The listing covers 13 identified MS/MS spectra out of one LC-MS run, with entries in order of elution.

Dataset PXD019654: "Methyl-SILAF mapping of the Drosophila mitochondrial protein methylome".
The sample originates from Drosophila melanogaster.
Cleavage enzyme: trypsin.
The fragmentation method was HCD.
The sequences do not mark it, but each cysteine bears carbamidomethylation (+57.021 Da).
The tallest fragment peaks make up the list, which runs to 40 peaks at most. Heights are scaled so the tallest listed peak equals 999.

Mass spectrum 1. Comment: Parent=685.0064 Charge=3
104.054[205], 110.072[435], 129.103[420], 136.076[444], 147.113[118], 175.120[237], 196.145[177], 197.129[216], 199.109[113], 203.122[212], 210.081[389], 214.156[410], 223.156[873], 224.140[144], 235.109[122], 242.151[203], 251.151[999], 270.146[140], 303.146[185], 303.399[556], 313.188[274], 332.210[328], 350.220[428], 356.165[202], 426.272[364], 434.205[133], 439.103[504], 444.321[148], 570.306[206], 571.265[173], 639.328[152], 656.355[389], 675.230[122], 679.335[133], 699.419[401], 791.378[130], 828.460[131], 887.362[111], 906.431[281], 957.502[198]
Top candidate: QIMVDCYGKEEPAKVER selected as M+1
Match probability: 0.90
Precursor neutral mass: 2051.997 Da (M+1 peak) | Order not shown by the fragments: Q1-I2, M3-K9, P12-E16
Annotation:
y1 175.120
y6 699.419
y7 828.460
y8 957.502
b2 242.151
b2-H2O 224.140
b3-NH3 356.165
a2 214.156
immonium M 104.054
immonium Y 136.076

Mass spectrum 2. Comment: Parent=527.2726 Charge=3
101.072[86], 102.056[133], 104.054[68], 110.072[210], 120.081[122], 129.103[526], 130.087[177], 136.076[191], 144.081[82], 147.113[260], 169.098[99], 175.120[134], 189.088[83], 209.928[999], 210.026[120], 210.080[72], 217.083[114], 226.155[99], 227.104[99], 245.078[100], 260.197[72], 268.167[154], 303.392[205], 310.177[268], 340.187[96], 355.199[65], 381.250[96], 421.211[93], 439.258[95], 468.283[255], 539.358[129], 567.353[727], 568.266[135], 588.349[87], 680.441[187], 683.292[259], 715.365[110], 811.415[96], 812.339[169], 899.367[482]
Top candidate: KPEIVISEDEEYK selected as M+1
Match probability: 0.99
Precursor neutral mass: 1578.796 Da (M+1 peak) | Order not shown by the fragments: K1-P2
Annotation:
y1 147.113
y2 310.177
y4 568.266
y5 683.292
y6 812.339
y7 899.367
b2 226.155
b3 355.199
b4 468.283
b5 567.353
b6 680.441
y1-H2O 129.103
y1-NH3 130.087
y3-H2O 421.211
b3-H2O(2+) 169.098
a5 539.358
int(SE-CO) 189.088
int(SE) 217.083
int(PE) 227.104
int(ED) 245.078
int(PEI) 340.187
int(PEIV) 439.258
immonium E 102.056
immonium Y 136.076

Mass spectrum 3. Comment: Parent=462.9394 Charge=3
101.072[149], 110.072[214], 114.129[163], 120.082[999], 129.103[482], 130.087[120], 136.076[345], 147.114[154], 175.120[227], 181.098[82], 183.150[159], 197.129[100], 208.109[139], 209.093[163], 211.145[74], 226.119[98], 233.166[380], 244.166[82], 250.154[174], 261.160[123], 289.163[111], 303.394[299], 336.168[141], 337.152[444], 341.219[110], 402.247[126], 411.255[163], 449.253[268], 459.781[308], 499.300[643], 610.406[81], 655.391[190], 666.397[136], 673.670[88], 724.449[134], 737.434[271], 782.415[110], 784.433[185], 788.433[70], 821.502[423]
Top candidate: FLVNKEGVPINR selected as M+1
Match probability: 0.99
Precursor neutral mass: 1385.796 Da (M+1 peak) | Order not shown by the fragments: F1-L2, V3-K5
Annotation:
y1 175.120
y2 289.163
y3 402.247
y4 499.300
y4(2+) 250.154
y6 655.391
y7 784.433
b2 261.160
b7 788.433
a2 233.166
immonium F 120.082

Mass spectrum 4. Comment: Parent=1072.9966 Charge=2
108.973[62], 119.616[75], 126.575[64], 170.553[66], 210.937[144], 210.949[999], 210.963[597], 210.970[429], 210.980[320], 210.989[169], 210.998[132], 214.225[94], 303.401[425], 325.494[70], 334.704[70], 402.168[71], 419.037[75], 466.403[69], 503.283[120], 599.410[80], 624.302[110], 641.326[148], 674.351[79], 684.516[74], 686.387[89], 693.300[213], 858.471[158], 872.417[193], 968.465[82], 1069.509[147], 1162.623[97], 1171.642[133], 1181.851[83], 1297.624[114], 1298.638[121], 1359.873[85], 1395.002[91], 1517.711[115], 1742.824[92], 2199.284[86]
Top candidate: GADASPQGYEVTFKGNEMSR selected as M+1
Match probability: 0.90
Precursor neutral mass: 2143.979 Da (M+1 peak) | Order not shown by the fragments: G1-S5, P6-Q7, G8-Y9, E10-V11, F13-K14, G15-R20
Annotation:
y6 693.300
y8 968.465
y9 1069.509
y11 1297.624
y13 1517.711
y15 1742.824
b5 402.168
y11+i 1298.638

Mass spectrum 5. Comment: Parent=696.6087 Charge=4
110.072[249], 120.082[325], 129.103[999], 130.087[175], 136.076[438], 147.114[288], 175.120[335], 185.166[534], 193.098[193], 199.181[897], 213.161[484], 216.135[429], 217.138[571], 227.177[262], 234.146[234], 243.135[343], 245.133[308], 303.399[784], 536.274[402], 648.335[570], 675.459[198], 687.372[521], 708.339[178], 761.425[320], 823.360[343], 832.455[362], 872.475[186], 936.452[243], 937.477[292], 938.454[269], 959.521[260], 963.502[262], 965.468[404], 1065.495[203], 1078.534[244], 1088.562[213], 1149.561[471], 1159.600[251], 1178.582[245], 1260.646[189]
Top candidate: LIEQHSQEIAEIMTAESGKPINESK selected as M+1
Match probability: 0.90
Precursor neutral mass: 2782.406 Da (M+1 peak) | Order not shown by the fragments: E3-E8, I9-M13, S17-K19, P20-E23
Annotation:
y1 147.114
y2 234.146
y6 687.372
y9 959.521
y10 1088.562
y11 1159.600
y12 1260.646
b2 227.177
b8 965.468
y1-H2O 129.103
y1-NH3 130.087
y2-H2O 216.135
y10-NH3(2+) 536.274
a2 199.181
a8 937.477
immonium H 110.072

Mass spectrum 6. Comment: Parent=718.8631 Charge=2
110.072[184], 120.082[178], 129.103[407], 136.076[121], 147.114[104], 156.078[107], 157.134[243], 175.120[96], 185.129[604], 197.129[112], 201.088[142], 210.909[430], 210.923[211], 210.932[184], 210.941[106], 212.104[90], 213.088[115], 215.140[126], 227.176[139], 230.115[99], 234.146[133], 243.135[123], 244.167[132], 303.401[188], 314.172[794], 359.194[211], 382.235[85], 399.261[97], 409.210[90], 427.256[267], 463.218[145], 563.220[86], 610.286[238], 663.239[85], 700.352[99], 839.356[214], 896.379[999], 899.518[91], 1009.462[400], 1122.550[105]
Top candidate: LAELLGGGDFGGDSK selected as M+1
Match probability: 0.99
Precursor neutral mass: 1435.712 Da (M+1 peak) | Order not shown by the fragments: L1-A2, G7-D9, G11-D13
Annotation:
y1 147.114
y2 234.146
y5 463.218
y6 610.286
y9 839.356
y10 896.379
y11 1009.462
y12 1122.550
b2 185.129
b3 314.172
b4 427.256
y1-H2O 129.103
a2 157.134
a4 399.261
int(AE) 201.088
int(EL-CO) 215.140
int(LL) 227.176
int(EL) 243.135
immonium F 120.082

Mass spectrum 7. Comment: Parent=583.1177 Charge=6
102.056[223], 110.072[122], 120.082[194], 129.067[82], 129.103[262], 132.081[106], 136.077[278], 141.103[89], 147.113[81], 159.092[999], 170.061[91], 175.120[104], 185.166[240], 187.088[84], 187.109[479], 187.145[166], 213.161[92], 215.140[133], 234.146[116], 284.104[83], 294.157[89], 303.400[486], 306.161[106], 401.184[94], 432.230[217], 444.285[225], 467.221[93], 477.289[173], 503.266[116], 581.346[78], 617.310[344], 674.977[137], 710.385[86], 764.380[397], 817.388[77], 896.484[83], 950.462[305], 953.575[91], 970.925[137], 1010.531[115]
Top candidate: VGHHSTSDDSTAYRPAEEIEIWNSVEHPISK selected as M+2
Match probability: 0.90
Precursor neutral mass: 3492.663 Da (M+2 peak) | Order not shown by the fragments: V1-H3, H4-E18, I19-W22, S24-V25, P28-I29
Annotation:
y1 147.113
y2 234.146
y4 444.285
y5 581.346
y6 710.385
y8 896.484
y9 1010.531
b3 294.157
b18(2+) 970.925
a2 129.103
immonium E 102.056
immonium H 110.072
immonium Y 136.077
immonium W 159.092

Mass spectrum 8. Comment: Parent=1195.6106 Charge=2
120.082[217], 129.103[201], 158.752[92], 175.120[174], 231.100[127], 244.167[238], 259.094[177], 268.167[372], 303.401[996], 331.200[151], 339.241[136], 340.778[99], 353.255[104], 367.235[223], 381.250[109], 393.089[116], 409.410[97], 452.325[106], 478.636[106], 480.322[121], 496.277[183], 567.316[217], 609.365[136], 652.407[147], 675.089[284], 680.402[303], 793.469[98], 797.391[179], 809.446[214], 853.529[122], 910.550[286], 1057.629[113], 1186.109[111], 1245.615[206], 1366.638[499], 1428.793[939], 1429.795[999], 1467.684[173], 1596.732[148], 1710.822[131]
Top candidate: IPGLVEALETPDSNVCSIYSPK selected as M+1
Match probability: 0.90
Precursor neutral mass: 2389.207 Da (M+1 peak) | Order not shown by the fragments: I1-G3, P11-Y19, P21-K22
Annotation:
y2 244.167
y3 331.200
y12 1366.638
y13 1467.684
y14 1596.732
b3 268.167
b4 381.250
b5 480.322
b6 609.365
b7 680.402
y1-H2O 129.103
a4 353.255
a5 452.325
a7 652.407
parent-H2O(2+) 1186.109
int(PGLV) 367.235
int(PGLVE) 496.277
int(PGLVEA) 567.316

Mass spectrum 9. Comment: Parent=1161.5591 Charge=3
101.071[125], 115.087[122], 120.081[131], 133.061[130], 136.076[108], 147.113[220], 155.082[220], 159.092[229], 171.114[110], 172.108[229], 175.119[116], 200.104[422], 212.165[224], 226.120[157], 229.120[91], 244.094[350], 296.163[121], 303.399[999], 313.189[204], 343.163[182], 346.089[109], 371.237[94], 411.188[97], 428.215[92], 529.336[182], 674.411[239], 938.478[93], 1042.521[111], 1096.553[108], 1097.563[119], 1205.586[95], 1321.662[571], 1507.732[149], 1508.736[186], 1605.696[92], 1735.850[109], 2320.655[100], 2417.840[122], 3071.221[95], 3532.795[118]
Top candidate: QAIDDDANQTAQMTAAVLDWPQGTFCNKIEK selected as M+3
Match probability: 0.85
Other candidates: something else [0.15]
Precursor neutral mass: 3481.655 Da (M+3 peak) | Order not shown by the fragments: Q1-A2, D5-V17, L18-D19, P21-Q22, G23-T24, F25-E30
Annotation:
y1 147.113
y7 938.478
y9 1096.553
y11 1321.662
y12 1507.732
y14 1735.850
b2 200.104
b3 313.189
b4 428.215
b3-NH3 296.163
b4-NH3 411.188
a1 101.071
a2 172.108
int(DDD) 346.089
immonium F 120.081
immonium W 159.092
y9+i 1097.563
y12+i 1508.736

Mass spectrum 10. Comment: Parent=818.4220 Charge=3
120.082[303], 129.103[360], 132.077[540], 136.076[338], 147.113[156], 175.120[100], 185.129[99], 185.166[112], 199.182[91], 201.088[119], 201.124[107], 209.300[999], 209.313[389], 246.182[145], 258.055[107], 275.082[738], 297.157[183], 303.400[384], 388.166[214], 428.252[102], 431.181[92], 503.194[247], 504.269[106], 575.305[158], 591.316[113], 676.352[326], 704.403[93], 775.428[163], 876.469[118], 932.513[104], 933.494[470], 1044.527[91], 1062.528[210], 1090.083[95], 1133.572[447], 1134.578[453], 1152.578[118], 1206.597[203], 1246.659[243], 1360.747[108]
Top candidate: NCLDLYADKLIAEGTVTAEEVK selected as M+1
Match probability: 0.99
Precursor neutral mass: 2452.244 Da (M+1 peak) | Order not shown by the fragments: N1-C2, L5-L10
Annotation:
y1 147.113
y2 246.182
y4 504.269
y5 575.305
y6 676.352
y7 775.428
y8 876.469
y9 933.494
y10 1062.528
y11 1133.572
y12 1246.659
b2 275.082
b3 388.166
b4 503.194
b10 1206.597
y1-H2O 129.103
y10-H2O 1044.527
b2-NH3 258.055
int(IA) 185.129
int(AE) 201.088
int(TV) 201.124
int(ADKL) 428.252
int(TAEE) 431.181
immonium Y 136.076
y11+i 1134.578

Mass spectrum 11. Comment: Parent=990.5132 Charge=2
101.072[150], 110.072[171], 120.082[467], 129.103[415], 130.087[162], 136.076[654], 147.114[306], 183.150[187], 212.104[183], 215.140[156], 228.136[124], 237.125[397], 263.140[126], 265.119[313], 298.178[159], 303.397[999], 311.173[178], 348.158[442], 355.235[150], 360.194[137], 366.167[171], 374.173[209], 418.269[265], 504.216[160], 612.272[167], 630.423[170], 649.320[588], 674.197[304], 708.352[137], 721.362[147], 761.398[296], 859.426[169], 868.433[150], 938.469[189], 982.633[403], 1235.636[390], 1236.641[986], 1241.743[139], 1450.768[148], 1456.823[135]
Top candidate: TYTYTLPTVAFAPFEEK selected as M+2
Match probability: 0.85
Other candidates: something else [0.15]
Precursor neutral mass: 1979.012 Da (M+2 peak) | Order not shown by the fragments: T1-Y2, Y4-L6, P7-V9, A10-A12, P13-E16
Annotation:
y1 147.114
y5 649.320
y8 938.469
y11 1235.636
b2 265.119
b3 366.167
y1-H2O 129.103
y1-NH3 130.087
b3-H2O 348.158
b5-H2O 612.272
a2 237.125
int(PTV) 298.178
int(PFE) 374.173
immonium F 120.082
immonium Y 136.076
y11+i 1236.641

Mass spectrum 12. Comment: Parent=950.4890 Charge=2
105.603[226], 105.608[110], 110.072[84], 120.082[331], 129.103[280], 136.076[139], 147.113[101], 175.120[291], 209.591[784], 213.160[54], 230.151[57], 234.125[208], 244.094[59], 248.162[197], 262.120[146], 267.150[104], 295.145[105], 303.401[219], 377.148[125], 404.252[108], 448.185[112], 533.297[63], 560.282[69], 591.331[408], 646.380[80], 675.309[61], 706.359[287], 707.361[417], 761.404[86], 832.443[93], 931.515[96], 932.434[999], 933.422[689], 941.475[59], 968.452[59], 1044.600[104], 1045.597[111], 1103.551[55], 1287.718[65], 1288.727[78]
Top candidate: NFDAYDKLVADIEGVTK selected as M+2
Match probability: 0.99
Precursor neutral mass: 1898.963 Da (M+2 peak) | Order not shown by the fragments: N1-F2, D6-K7, G14-V15
Annotation:
y1 147.113
y2 248.162
y4 404.252
y5 533.297
y6 646.380
y7 761.404
y8 832.443
y9 931.515
y10 1044.600
y12 1287.718
b2 262.120
b3 377.148
b4 448.185
y1-H2O 129.103
y2-H2O 230.151
b10-H2O(2+) 560.282
a2 234.125
immonium F 120.082
immonium Y 136.076
y10+i 1045.597
y12+i 1288.727

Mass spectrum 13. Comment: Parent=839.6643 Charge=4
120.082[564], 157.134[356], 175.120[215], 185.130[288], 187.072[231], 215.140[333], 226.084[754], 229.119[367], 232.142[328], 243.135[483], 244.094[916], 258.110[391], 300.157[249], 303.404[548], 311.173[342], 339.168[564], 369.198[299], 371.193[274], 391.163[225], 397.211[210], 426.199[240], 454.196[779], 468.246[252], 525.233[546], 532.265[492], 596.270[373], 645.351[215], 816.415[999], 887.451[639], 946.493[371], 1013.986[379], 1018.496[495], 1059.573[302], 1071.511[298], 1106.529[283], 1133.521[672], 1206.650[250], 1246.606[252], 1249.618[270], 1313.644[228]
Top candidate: ENLDAAIETALANPVDHNFAIDMAGNLYHGR selected as M+3
Match probability: 0.90
Precursor neutral mass: 3354.628 Da (M+3 peak) | Order not shown by the fragments: E1-N2, L3-I7, E8-L11, A12-N13, P14-A20, G25-N26
Annotation:
y1 175.120
y2 232.142
y3 369.198
y4 532.265
y5 645.351
y7 816.415
y8 887.451
y9 1018.496
y10 1133.521
y11 1246.606
y18(2+) 1013.986
y20(2+) 1106.529
y24(2+) 1313.644
b2 244.094
b2-H2O 226.084
b3-H2O 339.168
b4-H2O 454.196
b5-H2O 525.233
b6-H2O 596.270
int(AI-CO) 157.134
int(AI) 185.130
int(DA) 187.072
int(IE-CO) 215.140
int(LD) 229.119
int(IE) 243.135
int(DAA) 258.110
int(LDA) 300.157
int(NPV) 311.173
int(LDAA) 371.193
int(NPVD) 426.199
immonium F 120.082